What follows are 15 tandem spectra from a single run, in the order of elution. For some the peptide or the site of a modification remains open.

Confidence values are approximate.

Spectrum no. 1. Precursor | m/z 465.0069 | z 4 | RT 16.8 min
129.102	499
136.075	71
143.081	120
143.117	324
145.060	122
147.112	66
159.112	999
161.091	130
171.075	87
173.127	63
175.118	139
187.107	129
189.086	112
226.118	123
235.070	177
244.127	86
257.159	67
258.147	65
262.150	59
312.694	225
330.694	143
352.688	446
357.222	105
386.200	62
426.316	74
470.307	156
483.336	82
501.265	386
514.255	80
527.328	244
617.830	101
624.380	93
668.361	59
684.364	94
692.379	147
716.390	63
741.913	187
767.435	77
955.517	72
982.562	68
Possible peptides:
* SVSTVVRPVTDSKPQEK (prob. 90%)
Modifications: none
Chemical formula: C79H137N23O28
Intensity explained: 41%
Organism: Phaeodactylum tricornutum
Assignments: y1 = 147.112 | y4 = 501.265 | y6 = 716.390 | y12++ = 692.379 | y13++ = 741.913 | b2 = 187.107 | y1-H2O = 129.102 | y2-H2O = 258.147 | y3-H2O = 386.200 | a2 = 159.112

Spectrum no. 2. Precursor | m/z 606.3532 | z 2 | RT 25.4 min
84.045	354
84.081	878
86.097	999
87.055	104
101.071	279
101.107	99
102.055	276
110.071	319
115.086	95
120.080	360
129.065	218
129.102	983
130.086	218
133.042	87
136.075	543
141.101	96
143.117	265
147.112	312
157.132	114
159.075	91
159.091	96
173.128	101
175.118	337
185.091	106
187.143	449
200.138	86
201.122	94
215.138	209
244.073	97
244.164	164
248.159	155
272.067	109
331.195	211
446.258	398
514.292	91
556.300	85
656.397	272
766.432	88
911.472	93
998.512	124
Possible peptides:
* KADQLPLPTTK (prob. 99%)
Modifications: none
Chemical formula: C54H94N14O17
Intensity explained: 54%
Organism: Phaeodactylum tricornutum
Assignments: y1 = 147.112 | y2 = 248.159 | y4 = 446.258 | y6 = 656.397 | b2 = 200.138 | b5 = 556.300 | b7 = 766.432 | y1-H2O = 129.102 | y1-NH3 = 130.086 | y3-H2O = 331.195 | a1 = 101.107 | immonium Q-NH3 = 84.045 | immonium K-NH3 = 84.081 | immonium L/I = 86.097 | immonium Q = 101.071

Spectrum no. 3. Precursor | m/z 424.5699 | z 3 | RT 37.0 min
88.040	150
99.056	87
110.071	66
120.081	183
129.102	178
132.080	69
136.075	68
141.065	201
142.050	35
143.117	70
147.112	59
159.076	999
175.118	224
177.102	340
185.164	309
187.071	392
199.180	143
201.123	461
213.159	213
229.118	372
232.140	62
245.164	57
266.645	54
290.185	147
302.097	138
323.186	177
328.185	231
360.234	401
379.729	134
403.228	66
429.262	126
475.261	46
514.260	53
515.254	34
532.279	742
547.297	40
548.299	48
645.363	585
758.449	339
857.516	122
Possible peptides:
* DADIVLIGDKGR (prob. 99%)
Modifications: none
Chemical formula: C54H94N16O19
Intensity explained: 77%
Organism: Phaeodactylum tricornutum
Assignments: y1 = 175.118 | y2 = 232.140 | y3 = 360.234 | y4 = 475.261 | y5 = 532.279 | y5++ = 266.645 | y6 = 645.363 | y6++ = 323.186 | y7 = 758.449 | y7++ = 379.729 | y8 = 857.516 | y8++ = 429.262 | b2 = 187.071 | b3 = 302.097 | y5-NH3 = 515.254 | a1 = 88.040 | a2 = 159.076 | internal IV-CO = 185.164 | internal DI-CO = 201.123 | internal IV = 213.159 | internal DI = 229.118 | internal DIV = 328.185

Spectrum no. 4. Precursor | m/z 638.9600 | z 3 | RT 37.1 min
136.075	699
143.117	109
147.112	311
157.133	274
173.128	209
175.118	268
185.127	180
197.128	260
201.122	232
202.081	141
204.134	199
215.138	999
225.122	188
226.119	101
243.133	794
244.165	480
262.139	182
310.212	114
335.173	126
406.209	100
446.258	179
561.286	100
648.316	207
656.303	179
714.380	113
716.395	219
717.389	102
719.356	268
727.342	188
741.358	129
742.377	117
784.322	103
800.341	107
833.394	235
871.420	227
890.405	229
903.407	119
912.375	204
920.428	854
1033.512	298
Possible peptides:
* SDHGSVSNQLYASYAMGK (prob. 99%)
Modifications: none
Chemical formula: C81H123N23O29S
Intensity explained: 23%
Organism: Phaeodactylum tricornutum
Assignments: y1 = 147.112 | y2 = 204.134 | y3 = 335.173 | y4 = 406.209 | y6 = 656.303 | y7 = 727.342 | y8 = 890.405 | b8 = 784.322 | b9 = 912.375 | immonium Y = 136.075

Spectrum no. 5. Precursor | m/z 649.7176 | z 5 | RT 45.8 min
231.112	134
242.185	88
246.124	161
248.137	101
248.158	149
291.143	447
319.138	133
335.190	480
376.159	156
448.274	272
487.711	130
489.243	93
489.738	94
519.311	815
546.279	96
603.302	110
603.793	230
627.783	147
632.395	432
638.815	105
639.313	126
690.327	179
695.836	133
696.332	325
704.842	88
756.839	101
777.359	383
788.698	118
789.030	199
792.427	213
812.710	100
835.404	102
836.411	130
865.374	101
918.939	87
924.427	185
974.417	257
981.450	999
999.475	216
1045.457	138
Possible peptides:
* QFDEKPHLLDANPTERPDYDAC[+57.0215]IAISTK (prob. 90%)
Modifications: carbamidomethylation on C22
Chemical formula: C141H218N38O48S
Intensity explained: 47%
Organism: Phaeodactylum tricornutum
Assignments: y2 = 248.158 | y3 = 335.190 | y4 = 448.274 | y5 = 519.311 | y6 = 632.395 | y7 = 792.427 | y16++ = 918.939 | b12++ = 704.842 | b7-NH3 = 865.374 | b8-H2O++ = 489.243 | b8-NH3++ = 489.738 | b9-NH3++ = 546.279 | b10-H2O++ = 603.302 | b10-NH3++ = 603.793 | b11-H2O++ = 638.815 | b11-NH3++ = 639.313 | b12-H2O++ = 695.836 | b12-NH3++ = 696.332 | a2 = 248.137

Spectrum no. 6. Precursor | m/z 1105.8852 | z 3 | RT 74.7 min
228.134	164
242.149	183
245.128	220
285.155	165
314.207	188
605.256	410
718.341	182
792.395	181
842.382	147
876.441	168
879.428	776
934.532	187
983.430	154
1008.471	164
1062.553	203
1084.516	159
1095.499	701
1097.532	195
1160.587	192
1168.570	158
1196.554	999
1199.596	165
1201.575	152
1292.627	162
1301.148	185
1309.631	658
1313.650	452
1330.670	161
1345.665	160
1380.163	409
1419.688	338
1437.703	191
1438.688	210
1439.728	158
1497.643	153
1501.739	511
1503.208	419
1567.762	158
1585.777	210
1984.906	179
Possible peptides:
* TLVPFSASDITAKGDEVFQLTSESGQFGVER (prob. 90%)
Modifications: none
Chemical formula: C146H227N37O51
Intensity explained: 55%
Organism: Phaeodactylum tricornutum
Assignments: y7 = 792.395 | y8 = 879.428 | y9 = 1008.471 | y10 = 1095.499 | y11 = 1196.554 | y12 = 1309.631 | y13 = 1437.703 | y18 = 1984.906 | y22++ = 1199.596 | y28++ = 1501.739 | b3 = 314.207 | y6-NH3 = 718.341 | y13-H2O = 1419.688 | internal QL = 242.149 | internal PF = 245.128 | internal PFSASD = 605.256

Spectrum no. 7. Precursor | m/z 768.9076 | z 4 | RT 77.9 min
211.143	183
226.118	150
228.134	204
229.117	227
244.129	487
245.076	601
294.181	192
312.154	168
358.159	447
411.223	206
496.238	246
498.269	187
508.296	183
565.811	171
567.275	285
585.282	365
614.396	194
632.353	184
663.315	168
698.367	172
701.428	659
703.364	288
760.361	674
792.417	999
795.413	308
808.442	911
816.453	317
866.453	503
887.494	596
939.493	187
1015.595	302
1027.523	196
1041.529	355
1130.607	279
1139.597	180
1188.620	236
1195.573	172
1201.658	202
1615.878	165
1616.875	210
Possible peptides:
* EDLVGAIPPVGFFDPLGFADKADSPTLKR (prob. 99%)
Modifications: none
Chemical formula: C142H218N34O42
Intensity explained: 81%
Organism: Phaeodactylum tricornutum
Assignments: y5 = 614.396 | y6 = 701.428 | y7 = 816.453 | y8 = 887.494 | y9 = 1015.595 | y9++ = 508.296 | y10 = 1130.607 | y10++ = 565.811 | y11 = 1201.658 | y13++ = 703.364 | y15 = 1615.878 | y15++ = 808.442 | y17++ = 939.493 | y19++ = 1041.529 | y21++ = 1139.597 | y22+++ = 792.417 | b2 = 245.076 | b3 = 358.159 | b6 = 585.282 | b7 = 698.367 | b8 = 795.413 | b5-H2O = 496.238 | b6-H2O = 567.275 | internal IP = 211.143 | internal VGA = 228.134 | internal DL = 229.117 | internal DK = 244.129 | internal PPV = 294.181 | internal PPVGF = 498.269 | internal PVGFFD = 663.315 | y15 iso1 = 1616.875

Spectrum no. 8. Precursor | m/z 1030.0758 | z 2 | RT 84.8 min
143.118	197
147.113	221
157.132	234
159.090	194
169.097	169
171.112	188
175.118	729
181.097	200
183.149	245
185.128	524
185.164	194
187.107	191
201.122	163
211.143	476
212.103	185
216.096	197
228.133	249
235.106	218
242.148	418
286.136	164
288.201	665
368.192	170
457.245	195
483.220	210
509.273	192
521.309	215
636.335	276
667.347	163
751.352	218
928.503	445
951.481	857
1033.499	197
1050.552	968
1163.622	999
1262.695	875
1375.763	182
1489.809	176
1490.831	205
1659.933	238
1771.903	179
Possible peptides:
* LASQGLNIVIVSLDDNFLK (prob. 99%)
Modifications: none
Chemical formula: C93H155N23O29
Intensity explained: 59%
Organism: Phaeodactylum tricornutum
Assignments: y1 = 147.113 | y4 = 521.309 | y5 = 636.335 | y6 = 751.352 | y8 = 951.481 | y9 = 1050.552 | y10 = 1163.622 | y11 = 1262.695 | y12 = 1375.763 | y13 = 1489.809 | y15 = 1659.933 | b2 = 185.128 | b5 = 457.245 | b7-NH3 = 667.347 | a2 = 157.132 | internal GL-CO = 143.118 | internal VS-H2O = 169.097 | internal GL = 171.112 | internal VS = 187.107 | internal SL = 201.122 | internal SQ = 216.096 | internal LN = 228.133

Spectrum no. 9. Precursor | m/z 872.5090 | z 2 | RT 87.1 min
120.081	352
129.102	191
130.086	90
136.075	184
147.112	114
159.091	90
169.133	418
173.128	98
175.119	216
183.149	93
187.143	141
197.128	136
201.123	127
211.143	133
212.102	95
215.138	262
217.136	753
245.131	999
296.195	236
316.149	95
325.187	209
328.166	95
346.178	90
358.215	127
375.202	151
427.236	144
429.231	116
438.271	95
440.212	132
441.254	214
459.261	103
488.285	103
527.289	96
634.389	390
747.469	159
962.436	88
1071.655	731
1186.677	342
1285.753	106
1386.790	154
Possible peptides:
* LMITVDPNLIGGFLIK (prob. 99%)
Modifications: none
Chemical formula: C82H138N18O21S
Intensity explained: 79%
Organism: Phaeodactylum tricornutum
Assignments: y1 = 147.112 | y6 = 634.389 | y7 = 747.469 | y10 = 1071.655 | y11 = 1186.677 | y12 = 1285.753 | y13 = 1386.790 | b2 = 245.131 | b3 = 358.215 | b4 = 459.261 | y1-H2O = 129.102 | y1-NH3 = 130.086 | b4-H2O = 441.254 | a2 = 217.136 | internal TV-CO = 173.128 | internal IT-CO = 187.143 | internal IT-H2O = 197.128 | internal TV = 201.123 | internal PN = 212.102 | internal IT = 215.138 | internal TVD = 316.149 | internal PNL = 325.187 | internal MIT-H2O = 328.166 | internal MIT = 346.178 | internal IGGF = 375.202 | internal ITVD = 429.231 | internal PNLI = 438.271 | internal DPNL = 440.212 | immonium F = 120.081

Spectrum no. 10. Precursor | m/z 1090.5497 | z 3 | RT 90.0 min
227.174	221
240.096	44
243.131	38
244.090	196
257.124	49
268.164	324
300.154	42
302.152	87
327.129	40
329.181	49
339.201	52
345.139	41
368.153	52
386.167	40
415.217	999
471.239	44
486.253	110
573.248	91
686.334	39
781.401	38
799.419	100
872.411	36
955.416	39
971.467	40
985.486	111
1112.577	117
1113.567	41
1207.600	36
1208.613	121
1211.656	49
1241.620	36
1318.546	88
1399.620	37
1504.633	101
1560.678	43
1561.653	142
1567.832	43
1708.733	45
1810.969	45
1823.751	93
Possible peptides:
* ILLDESQIEAVVKELESEQQQESGTAPVAE (prob. 60%)
Assignments: y4 = 415.217 | y5 = 486.253 | b2 = 227.174 | b7 = 799.419 | b10 = 1112.577 | b11 = 1211.656 | y3-H2O = 300.154 | b7-H2O = 781.401 | internal IE = 243.131 | internal QQ = 257.124 | internal APV = 268.164 | internal ESQ-H2O = 327.129 | internal SQI = 329.181 | internal APVA = 339.201 | internal ESQ = 345.139 | internal EQQ-H2O = 368.153 | internal EQQ = 386.167 | internal LLDE = 471.239

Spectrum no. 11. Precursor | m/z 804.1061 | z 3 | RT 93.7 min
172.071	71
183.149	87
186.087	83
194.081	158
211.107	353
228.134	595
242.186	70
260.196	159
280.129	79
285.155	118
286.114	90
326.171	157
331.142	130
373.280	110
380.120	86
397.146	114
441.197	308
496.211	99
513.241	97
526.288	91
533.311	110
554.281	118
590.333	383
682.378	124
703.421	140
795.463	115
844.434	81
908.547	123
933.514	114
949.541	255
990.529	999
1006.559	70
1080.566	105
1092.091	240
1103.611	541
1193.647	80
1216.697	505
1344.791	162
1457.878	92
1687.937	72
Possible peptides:
* VQGNNPLDDLKLLGETIGC[+57.0215]LIK (prob. 99%)
Modifications: carbamidomethylation on C19
Chemical formula: C105H180N28O34S
Intensity explained: 85%
Organism: Phaeodactylum tricornutum
Assignments: y2 = 260.196 | y3 = 373.280 | y4 = 533.311 | y5 = 590.333 | y6 = 703.421 | y8 = 933.514 | y9 = 990.529 | y10 = 1103.611 | y11 = 1216.697 | y12 = 1344.791 | y13 = 1457.878 | y15 = 1687.937 | y17++ = 949.541 | y18++ = 1006.559 | y20++ = 1092.091 | b2 = 228.134 | b3 = 285.155 | b5 = 513.241 | y2-H2O = 242.186 | b2-NH3 = 211.107 | b5-NH3 = 496.211 | internal GN = 172.071 | internal QG = 186.087 | internal GNN = 286.114 | internal PLD = 326.171 | internal IGC[+57.0215] = 331.142 | internal PLDD = 441.197 | internal PLDDL = 554.281 | internal PLDDLK = 682.378

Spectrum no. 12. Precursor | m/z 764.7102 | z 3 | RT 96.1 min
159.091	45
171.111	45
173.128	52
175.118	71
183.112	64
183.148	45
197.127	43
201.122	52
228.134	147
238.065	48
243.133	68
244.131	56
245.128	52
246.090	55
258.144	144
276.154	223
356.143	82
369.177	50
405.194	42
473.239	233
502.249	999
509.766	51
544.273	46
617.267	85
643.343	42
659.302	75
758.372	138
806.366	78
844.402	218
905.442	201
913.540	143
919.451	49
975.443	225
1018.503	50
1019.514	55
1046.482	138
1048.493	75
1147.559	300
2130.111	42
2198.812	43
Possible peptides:
* VPFLDADFLEVAMNLDPEEK (prob. 99%)
Modifications: none
Chemical formula: C104H158N22O34S
Intensity explained: 79%
Organism: Phaeodactylum tricornutum
Assignments: y2 = 276.154 | y3 = 405.194 | y4 = 502.249 | y5 = 617.267 | y7 = 844.402 | y8 = 975.443 | y9 = 1046.482 | y18++ = 1048.493 | b2 = 197.127 | b6 = 643.343 | b7 = 758.372 | b8 = 905.442 | b10 = 1147.559 | y2-H2O = 258.144 | internal VA = 171.111 | internal NL = 228.134 | internal LE = 243.133 | internal PF = 245.128 | internal MN = 246.090 | internal PEE = 356.143 | internal PFLD = 473.239 | internal PFLDA = 544.273 | internal PFLDAD = 659.302

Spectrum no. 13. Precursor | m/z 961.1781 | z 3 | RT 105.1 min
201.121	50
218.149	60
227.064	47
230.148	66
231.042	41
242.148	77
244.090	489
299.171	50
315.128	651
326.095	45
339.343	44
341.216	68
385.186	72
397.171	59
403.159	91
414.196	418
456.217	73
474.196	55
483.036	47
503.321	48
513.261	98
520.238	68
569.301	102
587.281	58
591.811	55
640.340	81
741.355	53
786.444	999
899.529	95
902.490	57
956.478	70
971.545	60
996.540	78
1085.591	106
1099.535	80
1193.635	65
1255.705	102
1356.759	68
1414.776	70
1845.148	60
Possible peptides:
* DQAVVALC[+57.0215]ELLGQAGTGLDAIPWTALAK (prob. 90%)
Modifications: carbamidomethylation on C8
Chemical formula: C128H209N33O40S
Intensity explained: 80%
Organism: Phaeodactylum tricornutum
Assignments: y2 = 218.149 | y5 = 503.321 | y7 = 786.444 | y8 = 899.529 | y10 = 1085.591 | y12 = 1255.705 | y13 = 1356.759 | b2 = 244.090 | b3 = 315.128 | b4 = 414.196 | b5 = 513.261 | b10 = 1099.535 | y2-NH3 = 201.121 | b2-NH3 = 227.064 | b4-NH3 = 397.171 | internal QAV = 299.171 | internal AVVA = 341.216 | internal PWT = 385.186 | internal LC[+57.0215]E = 403.159 | internal PWTA = 456.217 | internal ALC[+57.0215]E = 474.196 | internal PWTAL = 569.301 | internal PWTALA = 640.340

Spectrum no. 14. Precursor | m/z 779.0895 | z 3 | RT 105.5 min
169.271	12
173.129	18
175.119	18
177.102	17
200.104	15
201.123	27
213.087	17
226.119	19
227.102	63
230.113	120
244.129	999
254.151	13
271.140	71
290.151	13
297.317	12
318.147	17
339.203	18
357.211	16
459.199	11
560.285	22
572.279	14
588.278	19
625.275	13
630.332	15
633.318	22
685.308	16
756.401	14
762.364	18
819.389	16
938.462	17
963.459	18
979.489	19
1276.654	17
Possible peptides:
* AAQMGILALM[+15.9949]VHEQLGVSLLPQ (prob. 90%)
Modifications: oxidation on M10
Chemical formula: C103H175N27O30S2
Intensity explained: 74%
Assignments: y2 = 244.129 | y3 = 357.211 | b3 = 271.140 | b5 = 459.199 | b6 = 572.279 | b8 = 756.401 | y2-H2O = 226.119 | y2-NH3 = 227.102 | y3-H2O = 339.203 | internal SL-CO = 173.129 | internal AQ = 200.104 | internal SL = 201.123

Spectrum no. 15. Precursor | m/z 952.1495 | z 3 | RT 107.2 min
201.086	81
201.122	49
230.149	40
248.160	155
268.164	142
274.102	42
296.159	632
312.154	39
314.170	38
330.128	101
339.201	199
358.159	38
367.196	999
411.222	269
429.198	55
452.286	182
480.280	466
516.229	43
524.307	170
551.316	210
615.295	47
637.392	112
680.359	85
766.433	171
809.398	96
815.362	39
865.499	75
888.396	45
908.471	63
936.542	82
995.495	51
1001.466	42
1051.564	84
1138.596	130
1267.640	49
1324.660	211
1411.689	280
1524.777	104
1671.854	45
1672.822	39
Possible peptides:
* [-17.0265]-QALAIAEEVSSTFLSGESDAVELLYTK (prob. 99%)
Modifications: cyclisation to pyroglutamate on the N-terminus
Chemical formula: C127H200N28O46
Intensity explained: 95%
Organism: Phaeodactylum tricornutum
Assignments: y2 = 248.160 | y3 = 411.222 | y4 = 524.307 | y5 = 637.392 | y6 = 766.433 | y7 = 865.499 | y8 = 936.542 | y9 = 1051.564 | y10 = 1138.596 | y11 = 1267.640 | y12 = 1324.660 | y13 = 1411.689 | y14 = 1524.777 | y15 = 1671.854 | b3 = 296.159 | b4 = 367.196 | b5 = 480.280 | b6 = 551.316 | b7 = 680.359 | b8 = 809.398 | b9 = 908.471 | b10 = 995.495 | y2-H2O = 230.149 | a3 = 268.164 | a4 = 339.201 | a5 = 452.286 | internal AE = 201.086 | internal LS = 201.122 | internal SGE = 274.102 | internal IAE = 314.170 | internal AEE = 330.128 | internal EEV = 358.159 | internal AEEV = 429.198

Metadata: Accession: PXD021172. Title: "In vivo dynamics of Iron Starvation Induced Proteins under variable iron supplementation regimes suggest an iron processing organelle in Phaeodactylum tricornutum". Species sampled: Phaeodactylum tricornutum. Sample details: material: cells. Protease used: trypsin. Run on Q Exactive Plus.